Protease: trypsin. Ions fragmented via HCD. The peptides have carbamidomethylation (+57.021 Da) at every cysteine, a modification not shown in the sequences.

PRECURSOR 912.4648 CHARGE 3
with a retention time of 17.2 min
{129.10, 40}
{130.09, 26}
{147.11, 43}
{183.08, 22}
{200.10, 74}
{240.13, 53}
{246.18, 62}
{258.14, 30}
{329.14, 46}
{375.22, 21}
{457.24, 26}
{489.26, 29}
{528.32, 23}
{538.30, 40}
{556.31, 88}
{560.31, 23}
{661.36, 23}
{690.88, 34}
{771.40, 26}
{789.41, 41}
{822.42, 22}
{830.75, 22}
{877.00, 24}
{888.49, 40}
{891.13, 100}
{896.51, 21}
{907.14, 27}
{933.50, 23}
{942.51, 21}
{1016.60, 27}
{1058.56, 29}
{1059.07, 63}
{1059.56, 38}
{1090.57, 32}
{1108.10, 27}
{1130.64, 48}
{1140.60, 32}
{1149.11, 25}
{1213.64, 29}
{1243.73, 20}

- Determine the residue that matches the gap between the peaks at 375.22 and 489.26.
  The residue mass of asparagine (N) is 114.04, which matches the gap of 114.04.

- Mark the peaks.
  147.11 [y1] | 246.18 [y2] | 375.22 [y3] | 489.26 [y4] | 560.31 [y5] | 661.36 [y6] | 789.41 [y7] | 888.49 [y8] | 690.88 [y12^2+] | 200.10 [b2] | 329.14 [b3] | 457.24 [b4] | 556.31 [b5] | 822.42 [b7] | 129.10 [y1-18] | 130.09 [y1-17] | 771.40 [y7-18] | 183.08 [b2-17] | 538.30 [b5-18] | 528.32 [a5] | 891.13 [precursor-64^3+] | 240.13 [int(EK-18)] | 258.14 [int(EK)]

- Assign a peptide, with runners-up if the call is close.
  AQEKVHEM(ox)EKEHLNKVQTANEVK
Match confidence: 0.99
Not ruled out: nothing close